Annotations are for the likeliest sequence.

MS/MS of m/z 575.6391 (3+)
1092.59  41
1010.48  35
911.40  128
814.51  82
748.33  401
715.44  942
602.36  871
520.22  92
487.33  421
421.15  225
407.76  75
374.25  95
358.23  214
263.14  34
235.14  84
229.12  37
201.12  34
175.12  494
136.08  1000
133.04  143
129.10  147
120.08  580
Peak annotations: 133.04 a1, 136.08 Y immonium, 175.12 y1, 201.12 ID-CO internal, 229.12 ID internal, 235.14 YV-CO internal, 263.14 YV internal, 358.23 y6²⁺, 374.25 y3, 407.76 y7²⁺, 421.15 b3, 487.33 y4, 520.22 b4, 602.36 y5, 715.44 y6, 748.33 b6, 814.51 y7, 911.40 b7, 1092.59 y9
Candidates:
* C[Carbamidomethyl]PYVIDYVIDLAKR 99%
Mods: carbamidomethylation on C1 | Elemental formula: C79H125N19O22S | Bonds covered: 10 of 13 | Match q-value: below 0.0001 | Observed mass: 1723.895 Da

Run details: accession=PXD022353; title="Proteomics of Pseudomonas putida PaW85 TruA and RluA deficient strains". Taxon: Pseudomonas putida KT2440. Experimental condition: strain: PaW85 (KT2440 isogenic); material: whole cells; genotype: wild type; medium: M9 glucose + casamino acids; time: mid-log phase. Peptides were produced with trypsin as the protease. The mass spectrometer used for acquisition was LTQ Orbitrap XL.